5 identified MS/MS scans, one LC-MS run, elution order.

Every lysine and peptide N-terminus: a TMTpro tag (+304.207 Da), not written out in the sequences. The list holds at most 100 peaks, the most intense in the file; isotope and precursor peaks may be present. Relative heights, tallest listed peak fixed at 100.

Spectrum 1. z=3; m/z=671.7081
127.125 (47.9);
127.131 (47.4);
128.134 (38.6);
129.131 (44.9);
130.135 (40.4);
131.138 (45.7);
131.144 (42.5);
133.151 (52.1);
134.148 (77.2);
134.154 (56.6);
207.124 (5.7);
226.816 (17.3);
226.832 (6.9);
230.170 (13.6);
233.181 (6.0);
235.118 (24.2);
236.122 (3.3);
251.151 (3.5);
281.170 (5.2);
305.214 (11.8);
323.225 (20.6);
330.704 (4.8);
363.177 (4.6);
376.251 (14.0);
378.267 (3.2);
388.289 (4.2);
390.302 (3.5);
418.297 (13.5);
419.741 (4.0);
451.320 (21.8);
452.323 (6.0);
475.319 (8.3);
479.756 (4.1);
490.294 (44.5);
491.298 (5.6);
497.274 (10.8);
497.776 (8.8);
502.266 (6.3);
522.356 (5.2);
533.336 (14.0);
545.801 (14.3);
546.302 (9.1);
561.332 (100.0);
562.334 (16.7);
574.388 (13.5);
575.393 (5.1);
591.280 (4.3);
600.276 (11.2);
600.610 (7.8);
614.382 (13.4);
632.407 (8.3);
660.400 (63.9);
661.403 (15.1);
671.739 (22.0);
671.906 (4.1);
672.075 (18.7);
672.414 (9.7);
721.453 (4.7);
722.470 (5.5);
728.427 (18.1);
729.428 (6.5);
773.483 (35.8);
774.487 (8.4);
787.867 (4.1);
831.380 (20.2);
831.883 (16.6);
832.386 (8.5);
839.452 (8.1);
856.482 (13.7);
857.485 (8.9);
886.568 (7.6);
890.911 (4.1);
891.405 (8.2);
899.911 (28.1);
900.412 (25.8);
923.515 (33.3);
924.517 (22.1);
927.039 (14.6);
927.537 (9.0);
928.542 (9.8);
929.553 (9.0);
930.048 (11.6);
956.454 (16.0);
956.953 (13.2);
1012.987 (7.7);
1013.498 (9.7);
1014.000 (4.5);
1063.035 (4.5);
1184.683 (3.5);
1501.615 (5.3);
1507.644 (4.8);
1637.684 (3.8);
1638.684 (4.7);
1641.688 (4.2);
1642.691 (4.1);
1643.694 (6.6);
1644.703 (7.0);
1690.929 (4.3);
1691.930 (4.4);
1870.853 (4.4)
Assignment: IGVFSDPHQNYK 99%
Error: +2.4 ppm; Taxon: Bdellovibrio bacteriovorus
Ions assigned: tag reporter at 134.148, tag reporter at 134.154, tag reporter at 133.151, tag reporter at 127.125, tag reporter at 127.131, tag reporter at 131.138, tag reporter at 129.131, tag reporter at 131.144, tag reporter at 130.135, tag reporter at 128.134, b6 at 923.515, b6 M+1 at 924.517, y1 at 451.320, y3 at 728.427, y6++ at 545.801, y4 at 856.482, b3 at 574.388, b1 at 418.297, y2 at 614.382, intact tag at 305.214, y5++ at 497.274, y6++ M+1 at 546.302, y4 M+1 at 857.485, y5++ M+1 at 497.776, b2 at 475.319, y4-NH3 at 839.452, y3 M+1 at 729.428, y1 M+1 at 452.323, b3 M+1 at 575.393, b4 at 721.453, int PHQ at 363.177, a1 at 390.302

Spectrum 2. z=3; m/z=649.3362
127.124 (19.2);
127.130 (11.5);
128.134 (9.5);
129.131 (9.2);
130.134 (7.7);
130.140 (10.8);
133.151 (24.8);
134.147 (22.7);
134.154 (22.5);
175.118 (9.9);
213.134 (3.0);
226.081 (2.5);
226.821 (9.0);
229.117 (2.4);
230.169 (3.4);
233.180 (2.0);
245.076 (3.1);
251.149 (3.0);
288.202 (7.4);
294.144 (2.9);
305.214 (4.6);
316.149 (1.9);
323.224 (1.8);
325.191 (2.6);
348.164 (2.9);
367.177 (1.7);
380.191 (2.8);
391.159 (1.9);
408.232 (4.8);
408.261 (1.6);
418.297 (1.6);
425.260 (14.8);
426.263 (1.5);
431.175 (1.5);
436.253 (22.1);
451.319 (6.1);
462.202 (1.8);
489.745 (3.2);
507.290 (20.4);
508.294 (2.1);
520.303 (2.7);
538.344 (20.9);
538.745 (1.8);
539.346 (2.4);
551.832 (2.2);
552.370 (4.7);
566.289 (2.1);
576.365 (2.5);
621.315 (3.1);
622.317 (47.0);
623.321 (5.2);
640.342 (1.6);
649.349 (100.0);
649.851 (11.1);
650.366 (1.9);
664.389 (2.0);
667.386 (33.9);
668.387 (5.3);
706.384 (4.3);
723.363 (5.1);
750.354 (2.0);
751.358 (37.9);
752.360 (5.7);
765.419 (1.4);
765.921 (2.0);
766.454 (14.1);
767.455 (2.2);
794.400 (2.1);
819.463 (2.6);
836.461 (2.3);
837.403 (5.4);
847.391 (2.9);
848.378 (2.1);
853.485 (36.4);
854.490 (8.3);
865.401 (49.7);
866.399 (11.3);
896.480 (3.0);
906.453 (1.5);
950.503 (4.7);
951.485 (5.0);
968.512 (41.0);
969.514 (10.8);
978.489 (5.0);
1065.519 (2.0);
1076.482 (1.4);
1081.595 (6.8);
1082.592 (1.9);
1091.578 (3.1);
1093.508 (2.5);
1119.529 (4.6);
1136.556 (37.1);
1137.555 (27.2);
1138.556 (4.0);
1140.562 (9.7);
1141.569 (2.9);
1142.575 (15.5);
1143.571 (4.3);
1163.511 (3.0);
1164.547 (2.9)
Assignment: MADENLDSVEIHLR 99%
Error: -1.6 ppm; Taxon: Bdellovibrio bacteriovorus
Ions assigned: b5 at 865.401, b3 at 622.317, y8 at 968.512, b4 at 751.358, y7 at 853.485, y5 at 667.386, tag reporter at 133.151, tag reporter at 134.147, tag reporter at 134.154, b1 at 436.253, y4 at 538.344, b2 at 507.290, tag reporter at 127.124, y3 at 425.260, y6 at 766.454, tag reporter at 127.130, b5 M+1 at 866.399, y8 M+1 at 969.514, tag reporter at 130.140, y1 at 175.118, tag reporter at 128.134, tag reporter at 129.131, y7 M+1 at 854.490, tag reporter at 130.134, y2 at 288.202, y9 at 1081.595, b4 M+1 at 752.360, a5 at 837.403, y5 M+1 at 668.387, b3 M+1 at 623.321, a4 at 723.363, b6 at 978.489, y8-NH3 at 951.485, y3-NH3 at 408.232, y8-H2O at 950.503, intact tag at 305.214, int DE at 245.076, int IH at 251.149, b8-NH3 at 1163.511, y3++ at 213.134, b5-H2O at 847.391, int EIH at 380.191, y5-H2O++ at 325.191, b7 at 1093.508, y4 M+1 at 539.346, int LD at 229.117, y7-NH3 at 836.461, y6 M+1 at 767.455, b2 M+1 at 508.294, b5-NH3 at 848.378, a7 at 1065.519, int LDS at 316.149, y9 M+1 at 1082.592, a1 at 408.261, int DSVE at 431.175, y3 M+1 at 426.263, b7-NH3 at 1076.482

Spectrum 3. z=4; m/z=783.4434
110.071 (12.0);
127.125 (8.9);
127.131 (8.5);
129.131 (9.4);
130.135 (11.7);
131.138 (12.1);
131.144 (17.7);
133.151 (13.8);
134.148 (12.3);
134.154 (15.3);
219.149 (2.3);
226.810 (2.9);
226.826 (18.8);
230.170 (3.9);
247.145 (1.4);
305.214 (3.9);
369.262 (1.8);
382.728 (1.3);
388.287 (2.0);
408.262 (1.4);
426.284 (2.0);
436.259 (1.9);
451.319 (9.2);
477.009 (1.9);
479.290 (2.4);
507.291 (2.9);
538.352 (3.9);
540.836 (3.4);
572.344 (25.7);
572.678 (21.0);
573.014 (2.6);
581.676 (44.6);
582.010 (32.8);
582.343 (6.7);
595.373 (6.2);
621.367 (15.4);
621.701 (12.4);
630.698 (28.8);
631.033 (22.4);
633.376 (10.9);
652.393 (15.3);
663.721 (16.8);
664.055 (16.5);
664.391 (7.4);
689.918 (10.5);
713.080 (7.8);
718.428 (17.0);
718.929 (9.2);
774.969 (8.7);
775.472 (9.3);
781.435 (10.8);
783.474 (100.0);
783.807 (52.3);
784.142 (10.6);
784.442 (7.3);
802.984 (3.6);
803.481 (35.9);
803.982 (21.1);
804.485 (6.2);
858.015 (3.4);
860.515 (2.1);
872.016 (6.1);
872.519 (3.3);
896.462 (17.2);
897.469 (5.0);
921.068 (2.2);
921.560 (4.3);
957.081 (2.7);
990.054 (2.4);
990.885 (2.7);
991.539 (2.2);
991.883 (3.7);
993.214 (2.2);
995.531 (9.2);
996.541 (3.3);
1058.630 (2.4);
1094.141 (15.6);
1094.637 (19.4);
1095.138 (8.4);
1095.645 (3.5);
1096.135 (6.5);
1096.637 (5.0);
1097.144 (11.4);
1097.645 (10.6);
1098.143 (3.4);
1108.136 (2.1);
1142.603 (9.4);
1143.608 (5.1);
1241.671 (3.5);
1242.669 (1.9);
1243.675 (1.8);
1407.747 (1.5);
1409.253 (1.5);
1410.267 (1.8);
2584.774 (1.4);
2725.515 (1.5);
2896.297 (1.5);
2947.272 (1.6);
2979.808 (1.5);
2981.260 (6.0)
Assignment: KNTQGAGIGLGHFVFVDEGGSK 99%
Error: +1.7 ppm; Taxon: Bdellovibrio bacteriovorus
Ions assigned: b12+++ at 581.676, b11++ at 803.481, b12+++ M+1 at 582.010, b13+++ at 630.698, b13+++ M+1 at 631.033, b11++ M+1 at 803.982, tag reporter at 131.144, y6 at 896.462, b9++ at 718.428, b14+++ at 663.721, b14+++ M+1 at 664.055, tag reporter at 134.154, y4 at 652.393, tag reporter at 133.151, tag reporter at 134.148, tag reporter at 131.138, imm. H at 110.071, tag reporter at 130.135, b7++ at 633.376, y5 at 781.435, b8++ at 689.918, y8 at 1142.603, tag reporter at 129.131, b10++ M+1 at 775.472, y7 at 995.531, b9++ M+1 at 718.929, y1 at 451.319, tag reporter at 127.125, b10++ at 774.969, tag reporter at 127.131, b14+++ M+2 at 664.391, b12+++ M+2 at 582.343, b11++ M+2 at 804.485, y3 at 595.373, b12++ at 872.016, y8 M+1 at 1143.608, y6 M+1 at 897.469, intact tag at 305.214, y2 at 538.352, y9 at 1241.671, b4++ at 540.836, b12++ M+1 at 872.519, y7 M+1 at 996.541, int FV-CO at 219.149, b2++ at 426.284, y9 M+1 at 1242.669, y9 M+2 at 1243.675, b1++ at 369.262, int FV at 247.145

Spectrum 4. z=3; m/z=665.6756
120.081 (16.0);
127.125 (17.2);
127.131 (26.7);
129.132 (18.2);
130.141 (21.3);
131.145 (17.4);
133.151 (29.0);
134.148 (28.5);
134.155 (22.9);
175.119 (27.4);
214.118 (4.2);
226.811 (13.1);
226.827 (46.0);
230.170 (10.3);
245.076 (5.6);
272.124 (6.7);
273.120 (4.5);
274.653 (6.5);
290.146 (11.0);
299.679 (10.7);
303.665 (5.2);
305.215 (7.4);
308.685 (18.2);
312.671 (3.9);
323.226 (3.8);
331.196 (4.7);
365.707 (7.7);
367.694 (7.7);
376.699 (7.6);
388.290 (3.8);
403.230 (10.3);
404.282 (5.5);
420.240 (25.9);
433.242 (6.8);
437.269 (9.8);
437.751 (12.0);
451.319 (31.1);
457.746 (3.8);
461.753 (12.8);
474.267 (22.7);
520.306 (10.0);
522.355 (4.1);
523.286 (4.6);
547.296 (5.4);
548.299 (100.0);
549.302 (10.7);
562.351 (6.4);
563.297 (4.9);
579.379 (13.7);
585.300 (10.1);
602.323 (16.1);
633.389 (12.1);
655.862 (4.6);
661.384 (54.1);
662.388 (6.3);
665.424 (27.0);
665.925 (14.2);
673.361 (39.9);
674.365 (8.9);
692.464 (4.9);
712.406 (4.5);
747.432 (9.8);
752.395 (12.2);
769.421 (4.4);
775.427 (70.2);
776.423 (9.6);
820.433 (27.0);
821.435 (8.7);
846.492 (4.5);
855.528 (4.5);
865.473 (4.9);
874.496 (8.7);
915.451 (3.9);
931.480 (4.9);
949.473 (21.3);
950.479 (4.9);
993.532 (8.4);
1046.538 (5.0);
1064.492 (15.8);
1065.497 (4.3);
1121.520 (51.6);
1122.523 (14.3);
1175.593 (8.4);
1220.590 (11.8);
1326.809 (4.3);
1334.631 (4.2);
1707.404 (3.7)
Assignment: DQINVGDEFAQAIDR 99%
Error: +1.0 ppm; Taxon: Bdellovibrio bacteriovorus
Ions assigned: b2 at 548.299, b4 at 775.427, b3 at 661.384, y10 at 1121.520, y6 at 673.361, tag reporter at 133.151, tag reporter at 134.148, y1 at 175.119, y7 at 820.433, tag reporter at 127.131, b1 at 420.240, tag reporter at 134.155, y4 at 474.267, tag reporter at 130.141, y8 at 949.473, tag reporter at 129.132, tag reporter at 131.145, tag reporter at 127.125, y5 at 602.323, imm. F at 120.081, y9 at 1064.492, y10 M+1 at 1122.523, a3 at 633.389, y11 at 1220.590, y2 at 290.146, b2 M+1 at 549.302, y3 at 403.230, y5-NH3 at 585.300, a2 at 520.306, a4 at 747.432, b4 M+1 at 776.423, y6 M+1 at 674.365, y7 M+1 at 821.435, b5 at 874.496, b8 at 1175.593, intact tag at 305.215, int VGD at 272.124, b3 M+1 at 662.388, int DE at 245.076, b7 at 1046.538, y8 M+1 at 950.479, y2-NH3 at 273.120, y9 M+1 at 1065.497, y12 at 1334.631, int NV at 214.118

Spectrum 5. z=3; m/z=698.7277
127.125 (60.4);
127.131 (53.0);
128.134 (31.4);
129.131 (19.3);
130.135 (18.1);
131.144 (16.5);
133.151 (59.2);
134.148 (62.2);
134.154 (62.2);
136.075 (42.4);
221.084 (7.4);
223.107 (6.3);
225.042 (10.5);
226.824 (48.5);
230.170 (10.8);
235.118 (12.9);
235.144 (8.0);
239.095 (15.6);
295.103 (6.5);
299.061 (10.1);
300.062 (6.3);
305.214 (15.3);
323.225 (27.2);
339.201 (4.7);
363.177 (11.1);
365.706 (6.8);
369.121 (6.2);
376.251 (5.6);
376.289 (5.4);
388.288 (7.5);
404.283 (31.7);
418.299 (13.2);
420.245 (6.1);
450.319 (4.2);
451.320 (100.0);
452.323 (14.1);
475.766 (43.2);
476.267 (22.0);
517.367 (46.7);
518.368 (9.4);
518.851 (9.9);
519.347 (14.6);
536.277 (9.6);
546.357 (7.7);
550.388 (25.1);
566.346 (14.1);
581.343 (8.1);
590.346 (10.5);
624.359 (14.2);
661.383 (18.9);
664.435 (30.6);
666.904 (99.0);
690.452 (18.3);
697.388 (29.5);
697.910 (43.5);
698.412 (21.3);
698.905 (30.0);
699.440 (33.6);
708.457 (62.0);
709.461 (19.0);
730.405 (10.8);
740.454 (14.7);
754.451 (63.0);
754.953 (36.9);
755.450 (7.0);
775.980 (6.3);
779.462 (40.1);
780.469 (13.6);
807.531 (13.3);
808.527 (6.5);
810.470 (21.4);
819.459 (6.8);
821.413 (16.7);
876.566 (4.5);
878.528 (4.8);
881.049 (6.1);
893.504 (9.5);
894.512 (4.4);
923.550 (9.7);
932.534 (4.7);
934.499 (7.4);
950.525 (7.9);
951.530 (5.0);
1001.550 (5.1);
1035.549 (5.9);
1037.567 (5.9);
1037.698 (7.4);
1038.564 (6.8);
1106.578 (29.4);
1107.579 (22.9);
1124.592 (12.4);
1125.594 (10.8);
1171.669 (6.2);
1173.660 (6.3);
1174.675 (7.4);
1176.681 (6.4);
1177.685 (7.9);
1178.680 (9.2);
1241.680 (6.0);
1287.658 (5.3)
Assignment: VLFDNGSSYVGTVK 99%
Error: -2.0 ppm; Taxon: Bdellovibrio bacteriovorus
Ions assigned: y1 at 451.320, tag reporter at 134.148, tag reporter at 134.154, y4 at 708.457, tag reporter at 127.125, tag reporter at 133.151, tag reporter at 127.131, b2 at 517.367, imm. Y at 136.075, b4 at 779.462, b1 at 404.283, tag reporter at 128.134, b3 at 664.435, b8-H2O at 1106.578, y2 at 550.388, b8-H2O M+1 at 1107.579, tag reporter at 129.131, y4 M+1 at 709.461, y4-H2O at 690.452, tag reporter at 130.135, tag reporter at 131.144, intact tag at 305.214, y1 M+1 at 452.323, b4 M+1 at 780.469, y5 at 807.531, b8 at 1124.592, b8 M+1 at 1125.594, b5 at 893.504, b2 M+1 at 518.368, b6 at 950.525, b7 M+1 at 1038.564, b7 at 1037.567, a1 at 376.289, b9 at 1287.658, b6 M+1 at 951.530, b5 M+1 at 894.512

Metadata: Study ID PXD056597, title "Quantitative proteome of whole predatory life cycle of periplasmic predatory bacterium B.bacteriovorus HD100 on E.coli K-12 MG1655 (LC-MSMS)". Material from Bdellovibrio bacteriovorus HD100 was analysed. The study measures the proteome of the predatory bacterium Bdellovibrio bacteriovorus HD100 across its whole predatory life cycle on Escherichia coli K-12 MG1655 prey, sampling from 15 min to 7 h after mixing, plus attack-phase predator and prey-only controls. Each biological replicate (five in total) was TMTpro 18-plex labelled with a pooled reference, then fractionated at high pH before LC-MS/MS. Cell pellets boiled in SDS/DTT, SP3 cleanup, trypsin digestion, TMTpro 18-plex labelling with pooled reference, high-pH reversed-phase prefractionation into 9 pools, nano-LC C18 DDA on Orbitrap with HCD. Conditions of this sample: strain: HD100 and K-12 MG1655; material: cell pellet; genotype: wild type; medium: Ca/HEPES buffer. Digestion enzyme: trypsin. Mass spectrometer used: Orbitrap Fusion Lumos.